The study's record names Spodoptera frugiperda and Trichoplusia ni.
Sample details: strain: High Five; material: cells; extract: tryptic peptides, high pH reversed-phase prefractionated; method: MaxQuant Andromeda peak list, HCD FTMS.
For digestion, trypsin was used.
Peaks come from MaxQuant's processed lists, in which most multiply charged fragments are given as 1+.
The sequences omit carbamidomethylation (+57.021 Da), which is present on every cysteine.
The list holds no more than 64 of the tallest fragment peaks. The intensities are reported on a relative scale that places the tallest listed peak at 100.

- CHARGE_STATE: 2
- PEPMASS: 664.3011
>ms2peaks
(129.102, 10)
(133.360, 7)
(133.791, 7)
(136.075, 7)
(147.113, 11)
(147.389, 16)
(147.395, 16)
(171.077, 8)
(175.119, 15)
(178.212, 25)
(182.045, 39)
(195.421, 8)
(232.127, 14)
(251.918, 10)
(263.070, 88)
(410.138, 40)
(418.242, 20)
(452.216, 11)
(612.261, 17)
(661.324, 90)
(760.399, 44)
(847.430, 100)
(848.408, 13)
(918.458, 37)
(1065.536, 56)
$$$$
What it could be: {"DM(+15.99)FASVGADGSVR": "99%"}
Modified residues: oxidation on M2
Matched intensity: 69%
Bonds covered: 7 of 12
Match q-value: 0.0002
Measured neutral mass: 1326.588 Da
What each peak is:
175.119  y1
263.070  b2
410.138  b3
418.242  y4
661.324  y7
760.399  y8
847.430  y9
918.458  y10
1065.536  y11